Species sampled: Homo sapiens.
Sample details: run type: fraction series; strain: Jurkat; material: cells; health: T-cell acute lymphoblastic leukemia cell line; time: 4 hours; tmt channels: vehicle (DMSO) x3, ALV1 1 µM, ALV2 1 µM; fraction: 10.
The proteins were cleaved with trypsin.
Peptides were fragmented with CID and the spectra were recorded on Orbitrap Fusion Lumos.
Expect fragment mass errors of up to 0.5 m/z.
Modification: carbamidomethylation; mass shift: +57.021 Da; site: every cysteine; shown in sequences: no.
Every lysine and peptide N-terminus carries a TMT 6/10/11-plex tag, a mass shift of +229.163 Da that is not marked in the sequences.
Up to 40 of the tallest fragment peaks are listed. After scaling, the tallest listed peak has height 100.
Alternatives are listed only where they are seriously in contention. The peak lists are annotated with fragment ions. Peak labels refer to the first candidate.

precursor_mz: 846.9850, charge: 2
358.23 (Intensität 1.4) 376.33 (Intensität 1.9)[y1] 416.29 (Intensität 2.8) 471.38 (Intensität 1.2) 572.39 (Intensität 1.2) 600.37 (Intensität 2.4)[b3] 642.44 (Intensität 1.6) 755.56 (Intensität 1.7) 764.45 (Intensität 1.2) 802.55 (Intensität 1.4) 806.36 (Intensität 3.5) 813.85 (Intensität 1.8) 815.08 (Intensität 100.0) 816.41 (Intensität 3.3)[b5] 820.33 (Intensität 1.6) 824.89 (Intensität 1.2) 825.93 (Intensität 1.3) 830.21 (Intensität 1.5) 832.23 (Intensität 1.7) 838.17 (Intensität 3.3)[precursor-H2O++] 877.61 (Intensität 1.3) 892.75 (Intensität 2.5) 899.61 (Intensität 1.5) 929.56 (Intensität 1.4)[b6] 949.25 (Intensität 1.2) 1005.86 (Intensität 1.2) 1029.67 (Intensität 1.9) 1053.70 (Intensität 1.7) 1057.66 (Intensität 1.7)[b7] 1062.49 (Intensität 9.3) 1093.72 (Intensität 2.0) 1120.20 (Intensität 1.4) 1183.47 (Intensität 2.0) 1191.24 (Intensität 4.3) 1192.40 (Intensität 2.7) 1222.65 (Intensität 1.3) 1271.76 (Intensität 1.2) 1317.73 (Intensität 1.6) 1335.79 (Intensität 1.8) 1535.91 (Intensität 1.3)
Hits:
1. QLESELQM[Oxidation]LK [90%]
Chemical formula: C68[13C]8H131N15[15N]2O23S | Calculated mass: 1691.9534 Da | Precursor mass error: +1.2 ppm | Matched intensity: 8% | Cleavages seen: 5 of 9 | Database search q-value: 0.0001 | Species: Homo sapiens | Precursor neutral mass: 1691.955 Da | Order not shown by the fragments: Q1-E3, S4-E5, M8-L9